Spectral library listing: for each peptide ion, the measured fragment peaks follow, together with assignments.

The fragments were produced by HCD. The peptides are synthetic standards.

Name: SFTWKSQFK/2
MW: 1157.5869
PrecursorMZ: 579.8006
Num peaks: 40
120.081 5 imm(F)
129.102 12 y1-H2O+
130.086 4 y1-NH3+
147.113 15 y1+
159.092 7 imm(W)
207.113 69 a2+
235.108 42 b2+
260.139 5 internal TW-CO
288.134 6 internal TW
294.181 13 y2+
315.181 4 internal WK
318.145 6 b3-H2O+
336.155 23 b3+
412.226 6 y6++
422.241 3 y3+
453.745 15 y7-H2O++
462.750 100 y7++
491.262 3 y4-H2O+
494.239 3 a4+
504.224 10 b4-H2O+
509.272 32 y4+
522.233 4 b4+
527.279 3 y8-H2O++
536.285 15 y8++
553.275 4
557.786 4
561.788 4
562.283 5
570.276 3
570.795 82 precursor-H2O++
571.790 3
637.367 35 y5+
737.361 3 b6+
778.391 4
823.446 41 y6+
847.408 3 b7-H2O+
865.419 8 b7+
907.472 3 y7-NH3+
924.494 62 y7+
1012.489 8 b8+
Assignment confidence: firm, 99%